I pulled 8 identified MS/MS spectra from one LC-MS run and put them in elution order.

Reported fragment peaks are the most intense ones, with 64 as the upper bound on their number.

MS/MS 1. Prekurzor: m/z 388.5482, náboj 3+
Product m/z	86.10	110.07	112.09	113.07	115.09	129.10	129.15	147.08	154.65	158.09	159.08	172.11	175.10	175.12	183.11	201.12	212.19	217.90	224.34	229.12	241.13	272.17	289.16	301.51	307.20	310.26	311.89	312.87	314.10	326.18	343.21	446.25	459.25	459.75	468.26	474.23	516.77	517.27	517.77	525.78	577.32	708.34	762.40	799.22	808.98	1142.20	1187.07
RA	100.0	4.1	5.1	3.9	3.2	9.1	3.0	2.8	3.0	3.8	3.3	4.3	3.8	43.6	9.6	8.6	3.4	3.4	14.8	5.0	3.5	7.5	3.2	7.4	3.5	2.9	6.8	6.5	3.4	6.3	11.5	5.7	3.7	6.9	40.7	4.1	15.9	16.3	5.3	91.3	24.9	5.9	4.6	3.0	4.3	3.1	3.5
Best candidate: IDTTRPHPAR
P(correct): 99%
Peak annotations: 86.10 -> immonium L/I, 110.07 -> immonium H, 112.09 -> immonium R-NH3, 158.09 -> y1-NH3, 172.11 -> y3 2+, 175.12 -> y1, 201.12 -> a2, 229.12 -> b2, 289.16 -> y5 2+, 326.18 -> y3-NH3, 343.21 -> y3, 459.25 -> y8-H2O 2+, 459.75 -> b8 2+, 468.26 -> y8 2+, 474.23 -> int. DTTR, 516.77 -> y9-H2O 2+, 517.27 -> y9-NH3 2+, 525.78 -> y9 2+, 577.32 -> y5

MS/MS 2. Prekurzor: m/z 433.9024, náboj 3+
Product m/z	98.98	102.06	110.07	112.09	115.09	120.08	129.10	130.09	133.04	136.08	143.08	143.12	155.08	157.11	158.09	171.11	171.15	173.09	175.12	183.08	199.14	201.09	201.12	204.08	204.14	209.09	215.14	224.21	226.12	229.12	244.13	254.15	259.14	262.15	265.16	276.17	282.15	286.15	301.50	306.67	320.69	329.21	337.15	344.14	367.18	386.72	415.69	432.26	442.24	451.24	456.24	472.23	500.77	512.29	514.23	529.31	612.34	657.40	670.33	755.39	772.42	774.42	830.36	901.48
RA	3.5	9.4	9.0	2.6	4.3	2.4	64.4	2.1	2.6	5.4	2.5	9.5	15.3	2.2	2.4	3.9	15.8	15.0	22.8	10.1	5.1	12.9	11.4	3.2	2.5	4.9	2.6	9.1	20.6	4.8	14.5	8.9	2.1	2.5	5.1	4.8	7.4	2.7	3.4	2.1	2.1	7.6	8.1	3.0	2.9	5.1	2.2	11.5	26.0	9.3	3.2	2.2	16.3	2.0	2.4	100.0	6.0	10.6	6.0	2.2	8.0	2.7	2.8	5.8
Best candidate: EAVVEDKPGVTR
P(correct): 99%
Peak annotations: 102.06 -> a1, 112.09 -> immonium R-NH3, 143.12 -> int. AV-CO, 155.08 -> int. PG, 157.11 -> y1-H2O, 158.09 -> y1-NH3, 171.11 -> int. AV, 171.15 -> int. VV-CO, 173.09 -> a2, 175.12 -> y1, 183.08 -> b2-H2O, 199.14 -> int. VV, 201.09 -> b2, 201.12 -> int. VT, 229.12 -> int. VE, 244.13 -> int. DK, 254.15 -> int. PGV, 259.14 -> y2-NH3, 265.16 -> y5 2+, 276.17 -> y2, 282.15 -> b3-H2O, 320.69 -> y6-NH3 2+, 329.21 -> y6 2+, 344.14 -> int. VED, 386.72 -> y7 2+, 432.26 -> y4, 442.24 -> y8-H2O 2+, 451.24 -> y8 2+, 500.77 -> y9 2+, 529.31 -> y5, 657.40 -> y6, 772.42 -> y7, 901.48 -> y8

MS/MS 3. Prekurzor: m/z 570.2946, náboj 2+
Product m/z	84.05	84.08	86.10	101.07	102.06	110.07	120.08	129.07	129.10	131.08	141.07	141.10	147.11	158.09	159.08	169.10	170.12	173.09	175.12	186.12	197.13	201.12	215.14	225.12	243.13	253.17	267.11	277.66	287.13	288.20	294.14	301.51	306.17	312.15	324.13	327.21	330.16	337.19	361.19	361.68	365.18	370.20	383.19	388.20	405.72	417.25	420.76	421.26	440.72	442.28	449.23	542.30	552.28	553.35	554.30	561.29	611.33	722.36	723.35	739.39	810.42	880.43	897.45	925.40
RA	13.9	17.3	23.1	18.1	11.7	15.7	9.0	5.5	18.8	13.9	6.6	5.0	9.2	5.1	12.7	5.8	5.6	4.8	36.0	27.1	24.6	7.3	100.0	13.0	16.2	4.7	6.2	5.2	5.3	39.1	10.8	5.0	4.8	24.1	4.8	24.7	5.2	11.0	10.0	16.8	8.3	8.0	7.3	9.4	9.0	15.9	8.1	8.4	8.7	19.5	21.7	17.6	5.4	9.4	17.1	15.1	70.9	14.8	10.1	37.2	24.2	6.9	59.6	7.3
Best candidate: ELSAQGHELR
P(correct): 99%
Peak annotations: 84.05 -> immonium E-H2O, 86.10 -> immonium L/I, 101.07 -> immonium Q, 102.06 -> a1, 110.07 -> immonium H, 131.08 -> int. SA-CO, 141.07 -> int. SA-H2O, 158.09 -> y1-NH3, 159.08 -> int. SA, 175.12 -> y1, 201.12 -> int. LS, 215.14 -> a2, 225.12 -> b2-H2O, 243.13 -> b2, 267.11 -> int. HE, 287.13 -> int. SAQ, 288.20 -> y2, 306.17 -> y5 2+, 312.15 -> b3-H2O, 324.13 -> int. GHE, 330.16 -> b3, 361.19 -> y6-H2O 2+, 361.68 -> y6-NH3 2+, 370.20 -> y6 2+, 383.19 -> b4-H2O, 405.72 -> y7 2+, 417.25 -> y3, 440.72 -> y8-NH3 2+, 449.23 -> y8 2+, 554.30 -> y4, 561.29 -> parent-H2O 2+, 611.33 -> y5, 722.36 -> y6-NH3, 723.35 -> b7, 739.39 -> y6, 810.42 -> y7, 880.43 -> y8-NH3, 897.45 -> y8

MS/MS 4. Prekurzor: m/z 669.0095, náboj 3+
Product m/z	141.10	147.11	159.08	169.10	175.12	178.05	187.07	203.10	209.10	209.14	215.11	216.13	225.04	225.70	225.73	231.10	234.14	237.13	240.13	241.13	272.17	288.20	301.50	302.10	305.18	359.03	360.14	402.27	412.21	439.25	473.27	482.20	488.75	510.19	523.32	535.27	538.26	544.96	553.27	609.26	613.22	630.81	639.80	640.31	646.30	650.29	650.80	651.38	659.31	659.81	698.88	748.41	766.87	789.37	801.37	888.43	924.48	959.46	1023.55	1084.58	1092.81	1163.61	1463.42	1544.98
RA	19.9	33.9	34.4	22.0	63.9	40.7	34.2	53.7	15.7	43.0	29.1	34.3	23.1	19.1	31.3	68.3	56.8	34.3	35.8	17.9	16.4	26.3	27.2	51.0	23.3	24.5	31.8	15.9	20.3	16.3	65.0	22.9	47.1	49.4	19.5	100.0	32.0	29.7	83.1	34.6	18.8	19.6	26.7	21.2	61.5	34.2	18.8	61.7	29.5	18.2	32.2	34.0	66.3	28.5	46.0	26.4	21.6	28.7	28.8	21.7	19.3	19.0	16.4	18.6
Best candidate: DADAHVTAQAAREPVPAASK
P(correct): 90%
Peak annotations: 147.11 -> y1, 159.08 -> a2, 187.07 -> b2, 216.13 -> y2-H2O, 234.14 -> y2, 240.13 -> int. PAA, 302.10 -> b3, 305.18 -> y3, 473.27 -> y5, 482.20 -> a5, 510.19 -> b5, 609.26 -> b6, 651.38 -> y7-H2O, 659.81 -> b13-H2O 2+, 698.88 -> y14 2+, 748.41 -> y15 2+, 766.87 -> b15 2+

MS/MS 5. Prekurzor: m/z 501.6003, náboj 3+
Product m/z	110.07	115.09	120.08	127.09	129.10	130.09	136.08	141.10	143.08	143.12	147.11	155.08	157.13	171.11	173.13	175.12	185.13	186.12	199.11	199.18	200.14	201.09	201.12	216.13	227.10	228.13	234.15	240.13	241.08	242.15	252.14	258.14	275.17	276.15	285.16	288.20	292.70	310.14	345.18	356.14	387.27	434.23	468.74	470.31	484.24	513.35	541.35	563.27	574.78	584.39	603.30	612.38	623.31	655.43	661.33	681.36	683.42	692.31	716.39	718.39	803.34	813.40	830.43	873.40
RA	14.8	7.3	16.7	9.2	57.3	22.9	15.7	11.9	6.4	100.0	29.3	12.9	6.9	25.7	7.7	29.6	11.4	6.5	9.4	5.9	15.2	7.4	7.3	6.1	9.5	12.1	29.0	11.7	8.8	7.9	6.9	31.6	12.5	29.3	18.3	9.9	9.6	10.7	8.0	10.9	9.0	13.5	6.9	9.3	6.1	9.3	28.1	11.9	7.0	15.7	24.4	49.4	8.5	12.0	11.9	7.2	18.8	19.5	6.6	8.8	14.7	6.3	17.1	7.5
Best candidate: SRLLAAAQEEAESK
P(correct): 99%
Peak annotations: 129.10 -> y1-H2O, 130.09 -> y1-NH3, 147.11 -> y1, 216.13 -> y2-H2O, 234.15 -> y2, 345.18 -> y3-H2O, 434.23 -> y4, 470.31 -> b4, 513.35 -> a5, 541.35 -> b5, 563.27 -> y5, 584.39 -> a6, 612.38 -> b6, 655.43 -> a7, 683.42 -> b7, 692.31 -> y6, 803.34 -> y7-NH3

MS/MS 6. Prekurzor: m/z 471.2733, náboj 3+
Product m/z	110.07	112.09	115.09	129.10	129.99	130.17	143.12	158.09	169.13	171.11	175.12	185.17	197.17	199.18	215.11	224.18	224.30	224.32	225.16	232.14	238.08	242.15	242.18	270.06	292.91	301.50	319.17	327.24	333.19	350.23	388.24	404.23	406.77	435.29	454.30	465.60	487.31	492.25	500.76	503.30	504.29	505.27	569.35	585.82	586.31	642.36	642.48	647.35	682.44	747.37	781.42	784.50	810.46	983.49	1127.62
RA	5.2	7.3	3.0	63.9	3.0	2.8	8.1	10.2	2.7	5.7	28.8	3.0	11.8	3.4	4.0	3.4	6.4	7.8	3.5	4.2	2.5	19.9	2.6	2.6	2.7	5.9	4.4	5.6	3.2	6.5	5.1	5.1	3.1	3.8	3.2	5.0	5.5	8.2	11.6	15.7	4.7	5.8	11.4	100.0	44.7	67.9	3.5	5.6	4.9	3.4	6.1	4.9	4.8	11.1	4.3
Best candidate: KLGLPREDALSGR
P(correct): 99%
Peak annotations: 112.09 -> immonium R-NH3, 143.12 -> int. LG-CO, 158.09 -> y1-NH3, 171.11 -> int. LG, 175.12 -> y1, 215.11 -> y2-NH3, 224.18 -> b2-H2O, 225.16 -> b2-NH3, 232.14 -> y2, 242.18 -> b2, 319.17 -> y3, 465.60 -> parent-NH3 3+, 492.25 -> y9-NH3 2+, 500.76 -> y9 2+, 503.30 -> y5, 585.82 -> y11 2+, 642.36 -> y12 2+, 747.37 -> y7, 983.49 -> y9-NH3

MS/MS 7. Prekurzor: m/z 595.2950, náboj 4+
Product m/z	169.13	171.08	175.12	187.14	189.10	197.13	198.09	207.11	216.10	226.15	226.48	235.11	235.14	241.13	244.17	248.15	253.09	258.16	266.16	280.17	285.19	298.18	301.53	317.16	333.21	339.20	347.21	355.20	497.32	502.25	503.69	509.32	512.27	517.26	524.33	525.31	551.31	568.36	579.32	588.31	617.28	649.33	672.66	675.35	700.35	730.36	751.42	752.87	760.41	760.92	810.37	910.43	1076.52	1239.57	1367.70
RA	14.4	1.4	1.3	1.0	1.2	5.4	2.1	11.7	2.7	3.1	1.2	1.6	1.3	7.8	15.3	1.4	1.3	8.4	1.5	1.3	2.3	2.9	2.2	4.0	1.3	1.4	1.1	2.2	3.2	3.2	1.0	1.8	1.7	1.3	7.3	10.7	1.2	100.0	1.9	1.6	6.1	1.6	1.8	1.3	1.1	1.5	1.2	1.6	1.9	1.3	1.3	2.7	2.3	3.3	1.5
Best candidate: GASFPVTVDHKYGSTTIDEEPK
P(correct): 99%
Peak annotations: 198.09 -> b3-H2O, 216.10 -> b3, 226.15 -> y2-H2O, 244.17 -> y2, 355.20 -> y3-H2O, 502.25 -> y4, 617.28 -> y5, 672.66 -> y18 3+, 730.36 -> y6, 752.87 -> y13 2+, 810.37 -> y14 2+, 910.43 -> y16 2+, 1076.52 -> y10, 1239.57 -> y11

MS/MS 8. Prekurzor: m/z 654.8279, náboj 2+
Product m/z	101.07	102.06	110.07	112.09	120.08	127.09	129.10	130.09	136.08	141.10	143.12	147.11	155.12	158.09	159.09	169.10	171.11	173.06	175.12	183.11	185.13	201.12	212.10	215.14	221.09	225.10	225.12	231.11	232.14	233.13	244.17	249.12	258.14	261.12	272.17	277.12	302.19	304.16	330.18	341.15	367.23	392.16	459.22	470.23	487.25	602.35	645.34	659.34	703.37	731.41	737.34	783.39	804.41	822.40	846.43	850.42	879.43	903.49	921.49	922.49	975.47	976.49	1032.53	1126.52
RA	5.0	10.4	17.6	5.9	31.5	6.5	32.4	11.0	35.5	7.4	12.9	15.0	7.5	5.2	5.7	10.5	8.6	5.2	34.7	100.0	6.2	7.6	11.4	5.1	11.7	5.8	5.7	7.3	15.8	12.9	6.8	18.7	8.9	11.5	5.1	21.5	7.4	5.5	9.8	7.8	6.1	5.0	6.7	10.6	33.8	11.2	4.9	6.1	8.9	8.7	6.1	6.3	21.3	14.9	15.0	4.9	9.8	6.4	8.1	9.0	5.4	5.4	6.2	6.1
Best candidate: FEEVTTALADGR
P(correct): 95%
Peak annotations: 102.06 -> immonium E, 112.09 -> immonium R-NH3, 120.08 -> immonium F, 158.09 -> y1-NH3, 175.12 -> y1, 232.14 -> y2, 249.12 -> a2, 277.12 -> b2, 703.37 -> y7, 804.41 -> y8, 903.49 -> y9, 1032.53 -> y10

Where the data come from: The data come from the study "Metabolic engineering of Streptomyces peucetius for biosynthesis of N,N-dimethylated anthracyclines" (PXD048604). The analysed material came from Streptomyces peucetius subsp. caesius. Protease used: trypsin. Instrument: Q Exactive HF, HCD.